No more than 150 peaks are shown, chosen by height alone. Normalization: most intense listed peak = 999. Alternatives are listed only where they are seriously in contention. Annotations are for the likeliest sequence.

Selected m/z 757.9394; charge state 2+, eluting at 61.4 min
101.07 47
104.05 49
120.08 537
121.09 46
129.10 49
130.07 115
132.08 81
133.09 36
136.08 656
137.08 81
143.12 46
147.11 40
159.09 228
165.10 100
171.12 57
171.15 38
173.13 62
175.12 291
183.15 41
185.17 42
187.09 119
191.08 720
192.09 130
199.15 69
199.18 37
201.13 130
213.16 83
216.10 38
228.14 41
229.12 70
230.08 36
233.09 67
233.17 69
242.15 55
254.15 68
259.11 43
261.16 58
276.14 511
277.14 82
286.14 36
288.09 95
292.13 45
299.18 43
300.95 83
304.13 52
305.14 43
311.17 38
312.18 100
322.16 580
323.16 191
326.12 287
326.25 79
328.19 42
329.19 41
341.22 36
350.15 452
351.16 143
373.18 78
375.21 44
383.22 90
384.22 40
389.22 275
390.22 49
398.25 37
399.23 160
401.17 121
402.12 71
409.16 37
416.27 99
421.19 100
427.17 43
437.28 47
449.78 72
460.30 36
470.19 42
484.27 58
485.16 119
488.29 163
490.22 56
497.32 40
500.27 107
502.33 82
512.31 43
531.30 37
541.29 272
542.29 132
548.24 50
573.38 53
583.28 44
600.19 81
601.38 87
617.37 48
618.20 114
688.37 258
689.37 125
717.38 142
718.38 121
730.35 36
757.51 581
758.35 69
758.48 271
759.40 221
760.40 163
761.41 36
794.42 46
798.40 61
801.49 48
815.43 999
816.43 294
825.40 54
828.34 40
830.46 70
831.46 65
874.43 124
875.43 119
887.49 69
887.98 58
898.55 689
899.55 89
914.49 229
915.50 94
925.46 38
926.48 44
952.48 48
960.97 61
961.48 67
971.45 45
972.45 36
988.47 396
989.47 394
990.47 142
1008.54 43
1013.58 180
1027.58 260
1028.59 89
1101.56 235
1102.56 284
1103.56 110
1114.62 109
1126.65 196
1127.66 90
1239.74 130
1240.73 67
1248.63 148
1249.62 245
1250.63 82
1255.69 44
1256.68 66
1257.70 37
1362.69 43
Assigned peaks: 815.43 y8; 120.08 immonium F; 276.14 b2; 816.43 y8 isotope; 175.12 y1; 389.22 b3; 1027.58 y10; 914.49 y9; 1126.65 y11; 488.29 b4; 1239.74 y12; 915.50 y9 isotope; 1127.66 y11 isotope; 1028.59 y10 isotope; 601.38 b5; 277.14 b2 isotope; 326.25 int IVL; 798.40 y8-NH3; 573.38 a5; 390.22 b3 isotope; 101.07 immonium Q; 121.09 immonium F isotope; 259.11 b2-NH3; 341.22 int QIV; 460.30 a4
Candidate: FQIVLVPFAGPNGR (high, 90%)
PTMs: none; Formula: C72H111N19O17; Calculated mass: 1513.8405 Da; Precursor error: +15.6 ppm; Matched intensity: 25%; Bonds covered: 6 of 13; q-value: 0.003; Protein: Bifunctional folylpolyglutamate synthase/dihydrofolate synthase (KII88_01815, A0AB35FXH9); Taxon: Leuconostoc gelidum; Measured neutral mass: 1513.864 Da; Order not shown by the fragments: F1-Q2, P7-G13
Apparently also in the isolation window: YWASLGDDLFINDAFGTAHR (3+), giving 312.18 y2; 350.15 b2; 383.22 y3; 421.19 b3; 484.27 y4; 541.29 y5; 759.40 y7; 874.43 y8; 988.47 y9; 1101.56 y10; 1248.63 y11

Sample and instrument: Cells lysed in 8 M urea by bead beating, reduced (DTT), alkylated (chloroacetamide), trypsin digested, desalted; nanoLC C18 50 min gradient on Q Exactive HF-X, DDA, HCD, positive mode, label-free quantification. Sample details: material: bacterial cells; medium: meat simulation medium; time: exponential growth phase. The proteins had been digested by trypsin. Which instrument and fragmentation? Q Exactive HF-X and HCD.